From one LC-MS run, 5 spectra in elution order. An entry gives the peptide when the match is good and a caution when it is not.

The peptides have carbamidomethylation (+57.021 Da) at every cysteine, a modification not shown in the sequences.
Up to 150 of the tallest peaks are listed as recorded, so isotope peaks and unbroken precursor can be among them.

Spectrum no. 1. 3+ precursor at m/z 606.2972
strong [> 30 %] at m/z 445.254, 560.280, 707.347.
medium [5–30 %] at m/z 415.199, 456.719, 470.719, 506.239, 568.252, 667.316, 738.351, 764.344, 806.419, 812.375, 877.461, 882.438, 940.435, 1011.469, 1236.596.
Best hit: CIVAHSSGQAVFDGNVR
Est. probability: 0.90
PTMs: only the fixed ones
Neutral mass: 1815.870 Da
Assignments: 445.254 y4 | 560.280 y5 | 707.347 y6 | 806.419 y7 | 877.461 y8 | 1236.596 y12 | 812.375 b8 | 940.435 b9 | 470.719 b9^2+ | 1011.469 b10 | 506.239 b10^2+

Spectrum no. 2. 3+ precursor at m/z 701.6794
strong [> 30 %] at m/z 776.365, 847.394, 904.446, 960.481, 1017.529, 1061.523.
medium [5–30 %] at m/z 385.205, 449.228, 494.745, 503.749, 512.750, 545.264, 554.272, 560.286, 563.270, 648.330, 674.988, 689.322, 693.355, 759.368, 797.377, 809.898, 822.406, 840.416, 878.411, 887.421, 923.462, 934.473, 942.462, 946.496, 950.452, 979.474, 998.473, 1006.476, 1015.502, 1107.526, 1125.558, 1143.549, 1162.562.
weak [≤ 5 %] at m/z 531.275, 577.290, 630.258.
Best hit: EEVKPQETTTLASEFEHK
Est. probability: 0.90
PTMs: none
Neutral mass: 2102.016 Da
Assignments: 560.286 y4 | 689.322 y5 | 776.365 y6 | 847.394 y7 | 960.481 y8 | 1061.523 y9 | 531.275 y9^2+ | 1162.562 y10 | 840.416 b7 | 1143.549 b10 | 942.462 y8-H2O | 693.355 b6-H2O | 822.406 b7-H2O | 923.462 b8-H2O | 512.750 b9-H2O^2+ | 1125.558 b10-H2O | 563.270 b10-H2O^2+

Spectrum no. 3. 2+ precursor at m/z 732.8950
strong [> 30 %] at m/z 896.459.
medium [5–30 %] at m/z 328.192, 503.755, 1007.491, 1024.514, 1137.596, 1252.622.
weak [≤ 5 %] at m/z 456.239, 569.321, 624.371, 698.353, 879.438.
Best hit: RQRPTQEKHER
Est. probability: 0.90
PTMs: none
Neutral mass: 1463.775 Da
Assignments: 569.321 y4 | 698.353 y5 | 1024.514 y8 | 896.459 b7 | 1007.491 y8-NH3 | 503.755 y8-H2O^2+ | 879.438 b7-NH3

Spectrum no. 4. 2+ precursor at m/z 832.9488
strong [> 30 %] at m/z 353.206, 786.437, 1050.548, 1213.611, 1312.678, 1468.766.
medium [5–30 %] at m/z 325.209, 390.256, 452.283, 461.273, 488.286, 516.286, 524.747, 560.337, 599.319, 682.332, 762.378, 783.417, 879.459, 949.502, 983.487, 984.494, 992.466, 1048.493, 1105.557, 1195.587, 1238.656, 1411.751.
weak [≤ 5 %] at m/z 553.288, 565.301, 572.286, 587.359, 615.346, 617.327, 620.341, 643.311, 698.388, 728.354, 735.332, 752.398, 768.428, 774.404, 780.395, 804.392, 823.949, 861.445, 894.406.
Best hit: VPGVVYTYPEVASVGK
Est. probability: 0.99
PTMs: none
Neutral mass: 1663.883 Da
Assignments: 461.273 y5 | 560.337 y6 | 786.437 y8 | 949.502 y9 | 1050.548 y10 | 1213.611 y11 | 1312.678 y12 | 1411.751 y13 | 1468.766 y14 | 783.417 y15^2+ | 452.283 b5 | 615.346 b6 | 879.459 b8 | 1105.557 b10 | 768.428 y8-H2O | 1195.587 y11-H2O | 774.404 y15-H2O^2+ | 698.388 b7-H2O | 861.445 b8-H2O | 587.359 a6 | 823.949 precursor-H2O^2+ | 516.286 PGVVY internal | 617.327 PGVVYT internal

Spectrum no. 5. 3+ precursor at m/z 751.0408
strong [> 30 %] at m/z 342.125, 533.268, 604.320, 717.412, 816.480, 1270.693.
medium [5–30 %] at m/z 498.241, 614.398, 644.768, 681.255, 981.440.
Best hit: EFM[+15.9949]NSGSLVPDEIVIAMVAGR
Est. probability: 0.60
Neutral mass: 2250.101 Da
Assignments: 717.412 y7 | 816.480 y8 | 1270.693 y12 | 981.440 b9

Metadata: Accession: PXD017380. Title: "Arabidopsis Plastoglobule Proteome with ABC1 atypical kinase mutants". Organism of origin: Arabidopsis thaliana. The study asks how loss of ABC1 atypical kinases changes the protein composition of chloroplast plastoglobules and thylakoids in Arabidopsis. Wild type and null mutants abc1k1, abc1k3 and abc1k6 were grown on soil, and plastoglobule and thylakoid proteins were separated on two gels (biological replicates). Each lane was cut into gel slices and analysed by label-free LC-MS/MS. Enzyme: trypsin. Note that the instrument was Q Exactive.